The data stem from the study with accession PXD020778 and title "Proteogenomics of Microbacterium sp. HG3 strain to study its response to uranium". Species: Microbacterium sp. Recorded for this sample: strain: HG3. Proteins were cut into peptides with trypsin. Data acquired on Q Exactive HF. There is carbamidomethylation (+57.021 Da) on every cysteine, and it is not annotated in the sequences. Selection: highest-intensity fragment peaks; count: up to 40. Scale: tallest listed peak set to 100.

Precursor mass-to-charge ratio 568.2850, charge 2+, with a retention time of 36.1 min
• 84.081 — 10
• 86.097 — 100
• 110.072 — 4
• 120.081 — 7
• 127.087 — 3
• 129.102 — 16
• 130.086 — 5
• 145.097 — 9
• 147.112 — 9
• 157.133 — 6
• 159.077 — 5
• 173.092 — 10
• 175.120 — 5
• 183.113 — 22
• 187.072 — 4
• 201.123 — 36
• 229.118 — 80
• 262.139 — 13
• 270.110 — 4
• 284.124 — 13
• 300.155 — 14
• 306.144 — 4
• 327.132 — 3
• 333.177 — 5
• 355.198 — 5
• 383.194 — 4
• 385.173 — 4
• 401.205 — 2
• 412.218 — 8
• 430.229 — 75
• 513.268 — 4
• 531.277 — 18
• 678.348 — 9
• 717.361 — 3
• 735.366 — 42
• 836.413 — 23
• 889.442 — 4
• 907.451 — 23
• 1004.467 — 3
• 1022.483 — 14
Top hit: LDATGFTPADK
Confidence: firm
Mass error: -0.2 ppm
Intensity explained: 92%
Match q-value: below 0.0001
Neutral mass: 1134.555 Da
Order taken from the database: none
Matched peaks: imm(L/I) at 86.097 | b2 at 229.118 | y4 at 430.229 | y7 at 735.366 | a2 at 201.123 | y8 at 836.413 | y9 at 907.451 | y5 at 531.277 | y1-H2O at 129.102 | y10 at 1022.483 | b3 at 300.155 | internal PAD at 284.124 | y2 at 262.139 | internal AT at 173.092 | imm(K-NH3) at 84.081 | y6 at 678.348 | y1 at 147.112 | internal AT-CO at 145.097 | y4-H2O at 412.218 | imm(F) at 120.081 | y3 at 333.177 | internal TG at 159.077 | y1-NH3 at 130.086 | b4-H2O at 383.194 | y5-H2O at 513.268 | y9-H2O at 889.442 | internal TPAD at 385.173 | internal TGF at 306.144 | internal DA at 187.072 | y7-H2O at 717.361 | y10-H2O at 1004.467 | b4 at 401.205